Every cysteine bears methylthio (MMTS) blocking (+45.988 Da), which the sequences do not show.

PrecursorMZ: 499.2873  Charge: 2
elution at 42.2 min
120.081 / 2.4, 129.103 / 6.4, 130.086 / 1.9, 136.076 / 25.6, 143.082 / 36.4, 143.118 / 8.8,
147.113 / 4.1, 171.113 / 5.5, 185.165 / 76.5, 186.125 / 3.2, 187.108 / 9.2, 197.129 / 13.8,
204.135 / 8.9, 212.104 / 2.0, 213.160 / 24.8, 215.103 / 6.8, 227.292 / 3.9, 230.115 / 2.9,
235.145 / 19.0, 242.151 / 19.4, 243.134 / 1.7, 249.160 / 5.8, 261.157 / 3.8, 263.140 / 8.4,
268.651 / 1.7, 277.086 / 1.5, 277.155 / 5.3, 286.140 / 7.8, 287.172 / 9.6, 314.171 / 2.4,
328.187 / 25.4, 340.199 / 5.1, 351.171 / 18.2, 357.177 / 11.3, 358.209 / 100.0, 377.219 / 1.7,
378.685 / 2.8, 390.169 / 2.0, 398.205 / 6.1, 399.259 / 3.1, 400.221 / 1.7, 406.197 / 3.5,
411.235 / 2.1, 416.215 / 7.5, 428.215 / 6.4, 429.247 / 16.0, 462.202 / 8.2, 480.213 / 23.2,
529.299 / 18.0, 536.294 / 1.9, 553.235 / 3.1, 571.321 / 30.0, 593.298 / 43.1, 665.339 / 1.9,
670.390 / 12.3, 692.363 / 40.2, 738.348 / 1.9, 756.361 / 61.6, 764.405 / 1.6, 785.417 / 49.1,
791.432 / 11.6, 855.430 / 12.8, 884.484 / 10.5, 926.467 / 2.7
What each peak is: y(1) = 147.113, y(2) = 204.135, y(3) = 261.157, y(4) = 358.209, y(5) = 429.247, y(7) = 571.321, y(8) = 670.390, y(9) = 785.417, y(10) = 884.484, b(2) = 213.160, b(3) = 328.187, y(1)-H2O = 129.103, y(1)-NH3 = 130.086, y(2)-H2O = 186.125, y(2)-NH3 = 187.108, y(4)-H2O = 340.199, a(2) = 185.165, internal AA = 143.082, internal VA-CO = 143.118, internal VA = 171.113, internal PGG = 212.104, internal VD = 215.103, internal VAA = 242.151, internal DVA = 286.140, internal VDV = 314.171, internal DVAA = 357.177
Interpretation: IVDVAAAPGGK 0.99
Modifications: none
Formula: C44H76N12O14
Mass error: -0.3 ppm
Bonds covered: 9 of 10
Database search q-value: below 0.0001

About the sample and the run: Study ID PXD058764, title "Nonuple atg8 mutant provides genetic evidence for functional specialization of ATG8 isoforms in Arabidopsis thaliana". Species: Arabidopsis thaliana. The sample: strain: Col-0; material: seedlings, 7-day-old; extract: streptavidin pull-down of biotinylated proteins, on-bead trypsin digest. For digestion, trypsin was used. Note that the data were acquired on Orbitrap Exploris 480 with HCD fragmentation.